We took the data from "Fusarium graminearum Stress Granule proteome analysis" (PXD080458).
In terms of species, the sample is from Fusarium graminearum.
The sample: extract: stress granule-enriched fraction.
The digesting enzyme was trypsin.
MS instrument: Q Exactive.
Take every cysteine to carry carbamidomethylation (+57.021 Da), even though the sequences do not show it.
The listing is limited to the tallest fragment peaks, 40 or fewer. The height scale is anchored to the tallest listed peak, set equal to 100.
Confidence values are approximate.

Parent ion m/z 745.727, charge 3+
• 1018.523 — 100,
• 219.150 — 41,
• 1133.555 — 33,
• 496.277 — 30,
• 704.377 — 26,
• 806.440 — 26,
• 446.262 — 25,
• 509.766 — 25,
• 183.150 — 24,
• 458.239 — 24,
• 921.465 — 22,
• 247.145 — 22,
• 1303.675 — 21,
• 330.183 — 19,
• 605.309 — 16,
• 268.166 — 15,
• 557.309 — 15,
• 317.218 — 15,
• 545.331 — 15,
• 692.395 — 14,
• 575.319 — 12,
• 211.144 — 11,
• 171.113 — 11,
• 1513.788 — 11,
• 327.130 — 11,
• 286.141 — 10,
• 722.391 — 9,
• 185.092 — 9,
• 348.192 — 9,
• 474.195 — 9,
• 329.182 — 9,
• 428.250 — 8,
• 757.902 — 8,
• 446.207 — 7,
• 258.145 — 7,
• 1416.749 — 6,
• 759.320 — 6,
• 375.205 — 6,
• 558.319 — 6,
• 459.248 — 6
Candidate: FVTVGAFPIGIDPDNFVEGLK (0.99)
Molecular formula: C106H159N23O30 | Explained intensity: 87% | Backbone bonds with an ion: 14 of 20 | Source protein: Trehalose-6-phosphate synthase (FUG_LOCUS356013, A0A2H3G470) | Neutral mass: 2234.159 Da
Assigned peaks: int(IG) 171.113, int(PI-CO) 183.150, int(PI) 211.144, a2 219.150, b2 247.145, int(TVG) 258.145, int(PIG) 268.166, int(GID) 286.141, y3 317.218, int(PDN) 327.130, int(TVGA) 329.182, b3-H2O 330.183, b3 348.192, int(VGAF) 375.205, y4-H2O 428.250, y4 446.262, int(PIGID) 496.277, y9++ 509.766, y5 545.331, b6-H2O 557.309, b6 575.319, y6 692.395, b7-H2O 704.377, b7 722.391, y7 806.440, y8 921.465, y9 1018.523, y10 1133.555, y12 1303.675, y13 1416.749, y14 1513.788